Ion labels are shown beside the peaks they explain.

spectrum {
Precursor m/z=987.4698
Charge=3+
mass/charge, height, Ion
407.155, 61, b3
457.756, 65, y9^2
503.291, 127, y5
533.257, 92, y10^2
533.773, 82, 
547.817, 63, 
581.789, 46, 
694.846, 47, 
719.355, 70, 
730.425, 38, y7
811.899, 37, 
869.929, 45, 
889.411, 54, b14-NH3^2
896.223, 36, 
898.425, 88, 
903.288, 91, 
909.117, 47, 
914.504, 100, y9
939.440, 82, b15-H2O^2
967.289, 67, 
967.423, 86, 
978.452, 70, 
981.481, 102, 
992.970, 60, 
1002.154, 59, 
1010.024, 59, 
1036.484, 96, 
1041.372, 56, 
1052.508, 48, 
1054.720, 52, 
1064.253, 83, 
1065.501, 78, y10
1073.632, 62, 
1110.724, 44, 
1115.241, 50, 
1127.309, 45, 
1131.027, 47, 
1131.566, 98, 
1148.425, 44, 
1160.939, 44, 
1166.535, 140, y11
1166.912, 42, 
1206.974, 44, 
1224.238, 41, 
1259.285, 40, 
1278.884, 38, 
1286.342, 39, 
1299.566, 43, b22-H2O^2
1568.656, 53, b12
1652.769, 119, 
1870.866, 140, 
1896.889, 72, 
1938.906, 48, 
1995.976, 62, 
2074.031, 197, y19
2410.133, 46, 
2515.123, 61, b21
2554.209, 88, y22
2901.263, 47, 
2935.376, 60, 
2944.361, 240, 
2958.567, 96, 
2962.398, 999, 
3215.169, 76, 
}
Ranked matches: {"NYEFM[Oxidation]WNPHLGYILTC[Trioxidation]PSNLGTGLR": 0.40, "other": 0.60}

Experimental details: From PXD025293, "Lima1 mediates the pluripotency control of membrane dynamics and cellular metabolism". The sample was prepared from Mus musculus. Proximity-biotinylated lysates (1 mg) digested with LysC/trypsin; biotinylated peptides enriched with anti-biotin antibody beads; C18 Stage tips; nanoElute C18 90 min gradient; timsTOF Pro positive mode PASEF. Sample details: treatment: proximity-dependent biotinylation of Lima1 interactors; extract: anti-biotin antibody enrichment of biotinylated peptides. Peptides were produced with trypsin as the protease. Instrument of acquisition: timsTOF Pro. Fragments with a clear isotope pattern were recalculated as singly charged ions.